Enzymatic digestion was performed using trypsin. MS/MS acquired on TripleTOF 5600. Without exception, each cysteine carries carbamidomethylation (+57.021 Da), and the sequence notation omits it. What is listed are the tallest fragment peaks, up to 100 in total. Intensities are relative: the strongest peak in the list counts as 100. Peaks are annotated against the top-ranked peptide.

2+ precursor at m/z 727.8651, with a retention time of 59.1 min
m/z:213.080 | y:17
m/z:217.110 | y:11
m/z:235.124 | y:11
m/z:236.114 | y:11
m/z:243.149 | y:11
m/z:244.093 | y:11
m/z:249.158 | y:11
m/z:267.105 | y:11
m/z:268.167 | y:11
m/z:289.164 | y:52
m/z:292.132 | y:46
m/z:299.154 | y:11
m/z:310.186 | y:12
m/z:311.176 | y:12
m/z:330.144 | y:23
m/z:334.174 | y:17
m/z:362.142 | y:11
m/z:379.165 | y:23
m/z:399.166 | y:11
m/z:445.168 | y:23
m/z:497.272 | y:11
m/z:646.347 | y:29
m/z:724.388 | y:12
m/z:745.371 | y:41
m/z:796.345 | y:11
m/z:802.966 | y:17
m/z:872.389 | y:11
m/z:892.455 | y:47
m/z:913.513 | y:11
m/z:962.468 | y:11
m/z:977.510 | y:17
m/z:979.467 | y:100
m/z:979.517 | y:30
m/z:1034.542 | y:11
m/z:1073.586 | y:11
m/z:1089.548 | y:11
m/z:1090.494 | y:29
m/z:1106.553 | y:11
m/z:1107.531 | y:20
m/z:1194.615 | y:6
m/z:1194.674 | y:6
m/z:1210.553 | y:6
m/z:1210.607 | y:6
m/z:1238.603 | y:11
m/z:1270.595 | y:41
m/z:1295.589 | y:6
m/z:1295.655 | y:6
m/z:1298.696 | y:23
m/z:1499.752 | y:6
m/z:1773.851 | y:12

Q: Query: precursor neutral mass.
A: 1453.716 Da, from (m/z − 1.00728) × 2.

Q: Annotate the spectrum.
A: 289.164 -> y2 | 745.371 -> y6 | 892.455 -> y7 | 979.467 -> y8 | 1107.531 -> y9 | 1270.595 -> y10 | 962.468 -> y8-NH3 | 1089.548 -> y9-H2O | 1090.494 -> y9-NH3 | 334.174 -> int SFV

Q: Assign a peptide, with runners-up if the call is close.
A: ALYQSFVLEDNR
Reliability: 0.99
Alternatives: none found

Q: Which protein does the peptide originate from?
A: NADPH--hemoprotein reductase (A0A8C7URW9), residues 370 to 381 (shared; other genes: 2).